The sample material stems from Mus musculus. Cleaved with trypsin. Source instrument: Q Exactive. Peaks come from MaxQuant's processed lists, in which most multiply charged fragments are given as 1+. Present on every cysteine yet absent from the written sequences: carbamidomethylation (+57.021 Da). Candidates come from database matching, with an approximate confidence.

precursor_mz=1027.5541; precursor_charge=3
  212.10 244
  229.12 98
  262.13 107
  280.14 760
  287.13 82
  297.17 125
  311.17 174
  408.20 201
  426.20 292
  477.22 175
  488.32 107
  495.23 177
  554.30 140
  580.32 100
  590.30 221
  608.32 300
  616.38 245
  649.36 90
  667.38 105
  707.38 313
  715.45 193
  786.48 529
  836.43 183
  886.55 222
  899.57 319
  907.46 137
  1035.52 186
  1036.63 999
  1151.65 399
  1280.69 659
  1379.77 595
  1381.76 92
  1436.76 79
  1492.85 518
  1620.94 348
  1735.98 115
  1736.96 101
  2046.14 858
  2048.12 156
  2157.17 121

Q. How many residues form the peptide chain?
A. The peptide has 28 residues.

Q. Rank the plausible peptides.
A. AHAQSLVEAQPNVDKLVEDHLAVQSLIR
Certainty: very strong

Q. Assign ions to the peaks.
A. 212.10 -> int(PN), 229.12 -> int(VE), 262.13 -> b3-H2O+, 280.14 -> b3+, 287.13 -> int(AQS), 311.17 -> int(PNV), 408.20 -> b4+, 426.20 -> int(EAQP), 477.22 -> b5-H2O+, 488.32 -> y4+, 495.23 -> b5+, 554.30 -> int(PNVDK), 580.32 -> a6+, 590.30 -> b6-H2O+, 608.32 -> b6+, 616.38 -> y5+, 667.38 -> int(PNVDKL), 707.38 -> b7+, 715.45 -> y6+, 786.48 -> y7+, 836.43 -> b8+, 899.57 -> y8+, 907.46 -> b9+, 1035.52 -> b10+, 1036.63 -> y9+, 1151.65 -> y10+, 1280.69 -> y11+, 1379.77 -> y12+, 1492.85 -> y13+, 1620.94 -> y14+, 1735.98 -> y15+, 2046.14 -> y18+, 2157.17 -> y19-NH3+

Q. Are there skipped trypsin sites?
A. Cleavage was missed after K15, for a total of 1.

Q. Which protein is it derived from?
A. 2-oxoglutarate dehydrogenase complex component E1 (Ogdh, Q60597), residues 108 to 135.